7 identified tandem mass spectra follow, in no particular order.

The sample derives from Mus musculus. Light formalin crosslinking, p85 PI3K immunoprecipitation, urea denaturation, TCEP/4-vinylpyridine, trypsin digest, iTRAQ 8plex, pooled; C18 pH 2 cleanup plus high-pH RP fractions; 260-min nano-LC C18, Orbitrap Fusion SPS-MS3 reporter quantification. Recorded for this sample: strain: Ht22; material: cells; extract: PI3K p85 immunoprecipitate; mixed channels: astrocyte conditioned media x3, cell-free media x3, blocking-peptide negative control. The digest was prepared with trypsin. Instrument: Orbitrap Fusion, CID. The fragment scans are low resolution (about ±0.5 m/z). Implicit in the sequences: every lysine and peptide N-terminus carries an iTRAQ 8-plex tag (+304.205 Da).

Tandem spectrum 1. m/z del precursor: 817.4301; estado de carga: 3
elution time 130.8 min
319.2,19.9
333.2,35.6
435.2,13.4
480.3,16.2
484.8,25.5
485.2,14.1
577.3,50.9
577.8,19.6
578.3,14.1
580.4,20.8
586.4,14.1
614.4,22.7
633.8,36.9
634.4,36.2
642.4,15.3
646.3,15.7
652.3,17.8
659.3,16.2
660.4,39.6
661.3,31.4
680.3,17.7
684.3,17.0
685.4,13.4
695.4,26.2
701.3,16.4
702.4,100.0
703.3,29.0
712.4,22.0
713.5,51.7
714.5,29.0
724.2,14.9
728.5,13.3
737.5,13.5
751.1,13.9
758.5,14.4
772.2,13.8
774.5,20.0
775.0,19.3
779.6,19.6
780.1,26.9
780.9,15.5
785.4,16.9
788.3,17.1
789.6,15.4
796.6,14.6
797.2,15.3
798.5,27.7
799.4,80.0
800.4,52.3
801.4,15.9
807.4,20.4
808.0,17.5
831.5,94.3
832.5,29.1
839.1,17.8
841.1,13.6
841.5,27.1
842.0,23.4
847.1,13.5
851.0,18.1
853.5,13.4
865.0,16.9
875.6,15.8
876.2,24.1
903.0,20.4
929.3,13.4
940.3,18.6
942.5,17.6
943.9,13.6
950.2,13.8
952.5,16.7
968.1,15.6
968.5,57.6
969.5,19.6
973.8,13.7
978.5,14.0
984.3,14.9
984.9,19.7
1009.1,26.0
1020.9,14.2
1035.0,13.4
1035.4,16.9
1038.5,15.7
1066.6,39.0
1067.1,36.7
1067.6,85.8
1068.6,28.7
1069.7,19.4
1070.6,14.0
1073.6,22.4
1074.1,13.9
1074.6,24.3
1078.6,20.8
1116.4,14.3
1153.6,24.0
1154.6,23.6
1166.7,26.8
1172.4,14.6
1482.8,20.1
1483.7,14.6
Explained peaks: 319.2 (y(3)) | 646.3 (y(6)) | 774.5 (y(7)) | 831.5 (y(8)) | 968.5 (y(9)) | 484.8 (y(9)^2) | 1067.6 (y(10)) | 1166.7 (y(11)) | 680.3 (b(3)) | 942.5 (b(5)) | 1482.8 (b(10)) | 839.1 (b(12)^2) | 903.0 (b(13)^2) | 952.5 (b(14)^2) | 1009.1 (b(15)^2) | 1066.6 (b(16)^2) | 1153.6 (b(7)-H2O) | 652.3 (a(3)) | 832.5 (y(8) 13C) | 969.5 (y(9) 13C) | 1068.6 (y(10) 13C) | 1483.7 (b(10) 13C)
Plausible peptides:
1. MEDVYQTLVVHGQVLDSGR: 0.99
Calculated monoisotopic mass: 2449.2578 Da | Bonds covered: 11 of 18 | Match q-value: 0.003 | Order not shown by the fragments: M1-D3, V4-Y5, Q6-L8, S17-R19

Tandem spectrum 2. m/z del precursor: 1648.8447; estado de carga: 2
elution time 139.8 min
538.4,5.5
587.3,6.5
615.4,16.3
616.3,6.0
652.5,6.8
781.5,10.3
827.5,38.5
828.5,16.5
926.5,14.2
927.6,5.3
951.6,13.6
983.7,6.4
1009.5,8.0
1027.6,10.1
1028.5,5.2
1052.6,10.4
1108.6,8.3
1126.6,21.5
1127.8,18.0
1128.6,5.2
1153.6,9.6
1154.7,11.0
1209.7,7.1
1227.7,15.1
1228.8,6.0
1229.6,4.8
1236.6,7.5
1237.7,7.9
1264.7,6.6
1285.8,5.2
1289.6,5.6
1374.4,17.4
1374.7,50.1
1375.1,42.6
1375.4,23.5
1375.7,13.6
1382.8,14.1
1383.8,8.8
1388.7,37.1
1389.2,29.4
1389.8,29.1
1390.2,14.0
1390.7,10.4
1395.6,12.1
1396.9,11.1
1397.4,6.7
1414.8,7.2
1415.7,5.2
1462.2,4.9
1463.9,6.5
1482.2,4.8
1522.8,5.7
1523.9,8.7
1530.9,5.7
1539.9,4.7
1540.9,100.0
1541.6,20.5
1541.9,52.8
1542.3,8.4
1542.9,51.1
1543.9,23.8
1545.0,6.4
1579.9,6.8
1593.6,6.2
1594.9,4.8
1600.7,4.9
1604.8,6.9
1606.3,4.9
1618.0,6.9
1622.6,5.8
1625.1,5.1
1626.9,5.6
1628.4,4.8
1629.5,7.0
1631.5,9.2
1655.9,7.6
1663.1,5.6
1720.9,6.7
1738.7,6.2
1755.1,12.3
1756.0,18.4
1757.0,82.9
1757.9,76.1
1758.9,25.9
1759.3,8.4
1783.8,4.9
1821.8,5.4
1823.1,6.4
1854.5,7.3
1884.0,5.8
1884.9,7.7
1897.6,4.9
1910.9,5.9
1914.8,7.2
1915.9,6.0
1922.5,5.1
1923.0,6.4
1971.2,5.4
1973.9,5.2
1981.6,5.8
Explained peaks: 538.4 (y(2)) | 652.5 (y(3)) | 781.5 (y(4)) | 951.6 (y(6)) | 1052.6 (y(7)) | 1153.6 (y(8)) | 1382.8 (y(10)) | 1540.9 (y(12)) | 1655.9 (y(13)) | 1755.1 (y(14)) | 1884.0 (y(15)) | 615.4 (b(2)) | 827.5 (b(4)) | 926.5 (b(5)) | 1027.6 (b(6)) | 1126.6 (b(7)) | 1227.7 (b(8)) | 1757.0 (b(12)) | 1914.8 (b(14)) | 1264.7 (y(9)-NH3) | 1522.8 (y(12)-H2O) | 1523.9 (y(12)-NH3) | 1009.5 (b(6)-H2O) | 1108.6 (b(7)-H2O) | 1209.7 (b(8)-H2O) | 1395.6 (b(9)-H2O) | 587.3 (a(2)) | 616.3 (b(2) 13C) | 828.5 (b(4) 13C) | 927.6 (b(5) 13C) | 1028.5 (b(6) 13C) | 1127.8 (b(7) 13C) | 1228.8 (b(8) 13C) | 1383.8 (y(10) 13C) | 1757.9 (b(12) 13C) | 1884.9 (y(15) 13C) | 1915.9 (b(14) 13C)
Plausible peptides:
1. YFPDVTVTWEVDGTTQTTGIENSK: 0.99
Calculated monoisotopic mass: 3295.6710 Da | Bonds covered: 17 of 23 | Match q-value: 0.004 | Order not shown by the fragments: Y1-F2, P3-D4, G13-T14, T15-Q16, G19-I20, S23-K24

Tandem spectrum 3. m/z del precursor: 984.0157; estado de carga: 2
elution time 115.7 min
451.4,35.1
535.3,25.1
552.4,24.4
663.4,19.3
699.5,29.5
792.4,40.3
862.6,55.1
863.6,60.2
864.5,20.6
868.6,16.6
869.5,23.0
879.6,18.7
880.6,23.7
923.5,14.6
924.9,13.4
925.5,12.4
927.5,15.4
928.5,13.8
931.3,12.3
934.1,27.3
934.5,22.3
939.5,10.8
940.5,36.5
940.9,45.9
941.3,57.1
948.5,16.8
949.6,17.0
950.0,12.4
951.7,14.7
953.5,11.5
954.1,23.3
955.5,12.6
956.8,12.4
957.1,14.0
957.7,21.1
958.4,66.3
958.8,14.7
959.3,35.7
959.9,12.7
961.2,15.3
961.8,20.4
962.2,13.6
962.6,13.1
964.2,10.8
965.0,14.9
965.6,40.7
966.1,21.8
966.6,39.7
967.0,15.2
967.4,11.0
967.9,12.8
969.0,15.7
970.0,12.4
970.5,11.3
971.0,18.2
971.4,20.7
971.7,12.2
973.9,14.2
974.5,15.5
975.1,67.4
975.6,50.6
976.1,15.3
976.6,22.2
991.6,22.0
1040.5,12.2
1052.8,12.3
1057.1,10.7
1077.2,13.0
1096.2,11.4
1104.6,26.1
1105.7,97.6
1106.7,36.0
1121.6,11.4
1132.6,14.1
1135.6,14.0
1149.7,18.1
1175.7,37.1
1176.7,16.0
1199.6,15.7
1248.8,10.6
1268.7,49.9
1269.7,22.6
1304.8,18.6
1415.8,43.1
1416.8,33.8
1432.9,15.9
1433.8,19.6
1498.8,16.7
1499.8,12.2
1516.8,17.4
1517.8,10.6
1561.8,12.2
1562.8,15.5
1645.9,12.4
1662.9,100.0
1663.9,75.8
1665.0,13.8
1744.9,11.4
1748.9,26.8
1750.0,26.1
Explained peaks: 451.4 (y(1)) | 552.4 (y(2)) | 699.5 (y(3)) | 862.6 (y(4)) | 991.6 (y(5)) | 1104.6 (y(6)) | 1175.7 (y(7)) | 1304.8 (y(8)) | 1432.9 (y(9)) | 1561.8 (y(10)) | 535.3 (b(2)) | 663.4 (b(3)) | 792.4 (b(4)) | 863.6 (b(5)) | 1105.7 (b(7)) | 1268.7 (b(8)) | 1415.8 (b(9)) | 1516.8 (b(10)) | 1498.8 (b(10)-H2O) | 975.1 (parent-H2O^2) | 864.5 (b(5) 13C) | 1106.7 (b(7) 13C) | 1176.7 (y(7) 13C) | 1269.7 (b(8) 13C) | 1416.8 (b(9) 13C) | 1517.8 (b(10) 13C)
Plausible peptides:
1. TEQEALEYFTK: 0.90
Calculated monoisotopic mass: 1966.0509 Da | Bonds covered: 10 of 10 | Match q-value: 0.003 | Order not shown by the fragments: none

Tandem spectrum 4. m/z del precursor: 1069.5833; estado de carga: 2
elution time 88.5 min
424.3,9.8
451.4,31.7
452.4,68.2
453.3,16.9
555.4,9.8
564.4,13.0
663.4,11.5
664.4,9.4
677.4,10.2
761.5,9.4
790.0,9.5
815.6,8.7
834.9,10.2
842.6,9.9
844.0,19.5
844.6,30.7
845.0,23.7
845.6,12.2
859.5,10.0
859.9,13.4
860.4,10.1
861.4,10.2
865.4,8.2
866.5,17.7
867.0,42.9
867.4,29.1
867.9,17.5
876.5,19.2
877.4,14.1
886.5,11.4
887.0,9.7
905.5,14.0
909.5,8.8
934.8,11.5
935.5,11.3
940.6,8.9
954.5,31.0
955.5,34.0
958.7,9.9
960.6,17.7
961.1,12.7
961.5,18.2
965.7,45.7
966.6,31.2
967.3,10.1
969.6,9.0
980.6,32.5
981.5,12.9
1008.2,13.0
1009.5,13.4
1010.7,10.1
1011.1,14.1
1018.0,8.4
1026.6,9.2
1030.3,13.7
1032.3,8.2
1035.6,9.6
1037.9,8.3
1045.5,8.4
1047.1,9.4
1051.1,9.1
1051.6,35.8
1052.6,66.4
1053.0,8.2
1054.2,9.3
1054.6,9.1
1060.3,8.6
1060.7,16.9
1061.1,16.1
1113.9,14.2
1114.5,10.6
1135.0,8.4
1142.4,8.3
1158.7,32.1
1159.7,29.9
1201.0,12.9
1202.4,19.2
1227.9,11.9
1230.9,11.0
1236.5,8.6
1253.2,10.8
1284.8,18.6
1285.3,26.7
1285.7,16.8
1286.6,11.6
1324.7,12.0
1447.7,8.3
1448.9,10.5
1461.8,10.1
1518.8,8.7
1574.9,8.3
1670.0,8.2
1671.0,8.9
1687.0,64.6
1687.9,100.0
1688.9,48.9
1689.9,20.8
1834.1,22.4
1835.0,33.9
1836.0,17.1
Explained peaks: 451.4 (y(1)) | 564.4 (y(2)) | 677.4 (y(3)) | 1158.7 (y(7)) | 1447.7 (y(10)) | 1518.8 (y(11)) | 1687.0 (y(13)) | 844.0 (y(13)^2) | 452.4 (b(1)) | 865.4 (b(6)) | 980.6 (b(7)) | 1324.7 (b(10)) | 1461.8 (b(11)) | 1574.9 (b(12)) | 1687.9 (b(13)) | 424.3 (a(1)) | 1670.0 (y(13)-NH3 or b(13)-H2O) | 1060.7 (parent-H2O^2) | 453.3 (b(1) 13C) | 981.5 (b(7) 13C) | 1688.9 (b(13) 13C)
Plausible peptides:
1. FPAASSDNTEHLIK: 0.99
Calculated monoisotopic mass: 2137.1629 Da | Bonds covered: 9 of 13 | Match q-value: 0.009 | Order not shown by the fragments: P2-A3, N8-E10

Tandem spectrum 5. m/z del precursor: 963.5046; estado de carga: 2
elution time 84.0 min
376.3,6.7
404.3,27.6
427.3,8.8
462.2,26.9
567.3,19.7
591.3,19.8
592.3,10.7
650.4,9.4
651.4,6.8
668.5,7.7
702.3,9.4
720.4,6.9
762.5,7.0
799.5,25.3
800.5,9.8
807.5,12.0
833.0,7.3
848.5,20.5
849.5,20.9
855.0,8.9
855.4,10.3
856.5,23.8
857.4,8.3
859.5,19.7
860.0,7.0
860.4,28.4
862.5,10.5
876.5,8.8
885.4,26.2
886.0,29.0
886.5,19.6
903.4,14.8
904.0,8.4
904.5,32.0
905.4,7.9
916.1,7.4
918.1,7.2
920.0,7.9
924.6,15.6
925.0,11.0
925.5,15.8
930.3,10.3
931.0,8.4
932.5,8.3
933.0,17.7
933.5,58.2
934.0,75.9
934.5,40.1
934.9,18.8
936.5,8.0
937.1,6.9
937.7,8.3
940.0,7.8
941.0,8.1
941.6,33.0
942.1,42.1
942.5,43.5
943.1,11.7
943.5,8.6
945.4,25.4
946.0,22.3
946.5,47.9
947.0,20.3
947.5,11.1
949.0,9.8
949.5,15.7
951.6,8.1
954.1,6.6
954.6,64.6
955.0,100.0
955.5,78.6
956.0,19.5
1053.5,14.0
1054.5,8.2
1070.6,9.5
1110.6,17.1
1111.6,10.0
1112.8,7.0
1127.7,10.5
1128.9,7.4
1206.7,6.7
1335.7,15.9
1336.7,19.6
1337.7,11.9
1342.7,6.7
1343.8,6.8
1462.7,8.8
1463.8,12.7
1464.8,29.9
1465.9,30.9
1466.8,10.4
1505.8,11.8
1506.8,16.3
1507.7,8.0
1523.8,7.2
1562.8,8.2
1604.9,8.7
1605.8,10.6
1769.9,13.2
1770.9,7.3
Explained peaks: 462.2 (y(4)) | 591.3 (y(5)) | 720.4 (y(6)) | 876.5 (y(7)) | 1070.6 (y(9)) | 1127.7 (y(10)) | 404.3 (b(1)) | 567.3 (b(2)) | 668.5 (b(3)) | 799.5 (b(4)) | 856.5 (b(5)) | 1206.7 (b(8)) | 1335.7 (b(9)) | 1464.8 (b(10)) | 833.0 (b(12)^2) | 702.3 (y(6)-H2O) | 859.5 (y(7)-NH3) | 1053.5 (y(9)-NH3) | 1110.6 (y(10)-NH3) | 1342.7 (y(12)-NH3) | 1505.8 (y(13)-NH3) | 650.4 (b(3)-H2O) | 376.3 (a(1)) | 925.5 (a(6)) | 955.0 (parent-H2O^2) | 800.5 (b(4) 13C) | 857.4 (b(5) 13C) | 1054.5 (y(9)-NH3 13C) | 1111.6 (y(10)-NH3 13C) | 1128.9 (y(10) 13C) | 1343.8 (y(12)-NH3 13C) | 1465.9 (b(10) 13C)
Plausible peptides:
1. VYTMGPPREELSSR: 0.99
Calculated monoisotopic mass: 1924.9984 Da | Bonds covered: 10 of 13 | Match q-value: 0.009 | Order not shown by the fragments: L11-S12, S13-R14

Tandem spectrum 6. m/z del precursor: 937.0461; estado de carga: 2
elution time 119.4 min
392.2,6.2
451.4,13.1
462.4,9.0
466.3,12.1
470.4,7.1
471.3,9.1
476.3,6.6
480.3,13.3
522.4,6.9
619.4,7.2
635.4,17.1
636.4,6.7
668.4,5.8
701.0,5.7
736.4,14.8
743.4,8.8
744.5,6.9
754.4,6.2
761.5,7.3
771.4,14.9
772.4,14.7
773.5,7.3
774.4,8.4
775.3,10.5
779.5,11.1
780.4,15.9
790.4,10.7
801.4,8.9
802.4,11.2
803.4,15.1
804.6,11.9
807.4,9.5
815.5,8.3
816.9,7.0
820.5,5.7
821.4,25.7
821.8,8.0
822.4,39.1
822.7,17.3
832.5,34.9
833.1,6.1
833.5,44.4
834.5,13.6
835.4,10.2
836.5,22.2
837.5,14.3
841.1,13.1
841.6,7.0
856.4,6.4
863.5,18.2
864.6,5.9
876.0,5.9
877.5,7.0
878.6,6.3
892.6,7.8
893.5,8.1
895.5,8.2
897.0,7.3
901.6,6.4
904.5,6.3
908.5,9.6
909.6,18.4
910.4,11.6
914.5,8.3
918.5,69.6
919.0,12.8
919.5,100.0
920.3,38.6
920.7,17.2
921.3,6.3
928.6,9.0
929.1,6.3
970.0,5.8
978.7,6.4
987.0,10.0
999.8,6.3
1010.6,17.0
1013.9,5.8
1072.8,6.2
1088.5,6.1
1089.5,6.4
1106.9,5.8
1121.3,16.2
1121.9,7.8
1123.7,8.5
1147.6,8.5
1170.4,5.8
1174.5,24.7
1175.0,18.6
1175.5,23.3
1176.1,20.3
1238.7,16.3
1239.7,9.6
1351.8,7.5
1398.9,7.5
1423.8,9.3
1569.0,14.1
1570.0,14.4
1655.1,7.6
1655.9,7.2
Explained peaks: 451.4 (y(1)) | 522.4 (y(2)) | 635.4 (y(3)) | 863.5 (y(5)) | 978.7 (y(6)) | 392.2 (b(1)) | 619.4 (b(3)) | 895.5 (b(5)) | 1010.6 (b(6)) | 1123.7 (b(7)) | 1238.7 (b(8)) | 877.5 (b(5)-H2O) | 754.4 (a(4)) | 636.4 (y(3) 13C) | 864.6 (y(5) 13C) | 1239.7 (b(8) 13C)
Plausible peptides:
1. SLNYIDLDLAK: 0.90
Calculated monoisotopic mass: 1872.0818 Da | Bonds covered: 8 of 10 | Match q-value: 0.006 | Order not shown by the fragments: L2-N3, Y4-I5

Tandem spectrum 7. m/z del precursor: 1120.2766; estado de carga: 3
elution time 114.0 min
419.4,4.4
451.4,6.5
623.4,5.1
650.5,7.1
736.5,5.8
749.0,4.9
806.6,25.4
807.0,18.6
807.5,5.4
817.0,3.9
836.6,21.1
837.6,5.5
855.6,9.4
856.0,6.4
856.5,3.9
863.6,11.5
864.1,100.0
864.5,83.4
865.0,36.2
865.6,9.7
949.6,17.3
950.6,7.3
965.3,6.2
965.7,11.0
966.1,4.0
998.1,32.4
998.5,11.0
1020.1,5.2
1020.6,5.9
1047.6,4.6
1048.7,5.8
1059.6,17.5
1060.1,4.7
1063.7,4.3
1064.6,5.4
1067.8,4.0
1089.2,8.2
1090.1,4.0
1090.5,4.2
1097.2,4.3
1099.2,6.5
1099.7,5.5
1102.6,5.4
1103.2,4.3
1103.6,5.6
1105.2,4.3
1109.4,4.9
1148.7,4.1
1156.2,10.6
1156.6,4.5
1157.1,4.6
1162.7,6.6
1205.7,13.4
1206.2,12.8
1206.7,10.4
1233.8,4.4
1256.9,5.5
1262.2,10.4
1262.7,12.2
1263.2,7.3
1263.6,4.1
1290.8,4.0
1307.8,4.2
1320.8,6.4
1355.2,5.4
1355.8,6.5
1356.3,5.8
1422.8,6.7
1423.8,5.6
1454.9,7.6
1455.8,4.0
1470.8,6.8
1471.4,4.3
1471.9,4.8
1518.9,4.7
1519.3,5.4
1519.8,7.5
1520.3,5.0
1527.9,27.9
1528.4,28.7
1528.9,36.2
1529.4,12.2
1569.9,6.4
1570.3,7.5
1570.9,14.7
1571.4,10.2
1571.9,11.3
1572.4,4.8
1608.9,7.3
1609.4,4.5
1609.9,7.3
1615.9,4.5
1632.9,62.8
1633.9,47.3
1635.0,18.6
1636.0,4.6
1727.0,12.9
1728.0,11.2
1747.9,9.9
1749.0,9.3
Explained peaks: 451.4 (y(1)) | 650.5 (y(3)) | 949.6 (y(6)) | 1048.7 (y(7)) | 1162.7 (y(8)) | 1233.8 (y(9)) | 1320.8 (y(10)) | 1632.9 (y(13)) | 817.0 (y(13)^2) | 1747.9 (y(14)) | 1470.8 (y(22)^2) | 419.4 (b(1)) | 623.4 (b(3)) | 736.5 (b(4)) | 864.5 (b(5)) | 1064.6 (b(7)) | 749.0 (b(8)^2) | 806.6 (b(9)^2) | 1727.0 (b(10)) | 864.1 (b(10)^2) | 1020.1 (b(13)^2) | 1063.7 (b(14)^2) | 1099.2 (b(15)^2) | 1156.2 (b(16)^2) | 1205.7 (b(17)^2) | 1262.2 (b(18)^2) | 1290.8 (b(19)^2) | 1454.9 (b(22)^2) | 1518.9 (y(12)-NH3) | 1615.9 (y(13)-NH3) | 1047.6 (b(7)-NH3) | 836.6 (y(5) or a(5)) | 950.6 (y(6) 13C) | 1633.9 (y(13) 13C) | 1728.0 (b(10) 13C) | 1749.0 (y(14) 13C)
Plausible peptides:
1. NGFIQSLKDDPSQSANVLGEAQK: 0.99
Calculated monoisotopic mass: 3357.8297 Da | Bonds covered: 17 of 22 | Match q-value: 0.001 | Order not shown by the fragments: G2-F3, S6-L7, P11-Q13, A21-Q22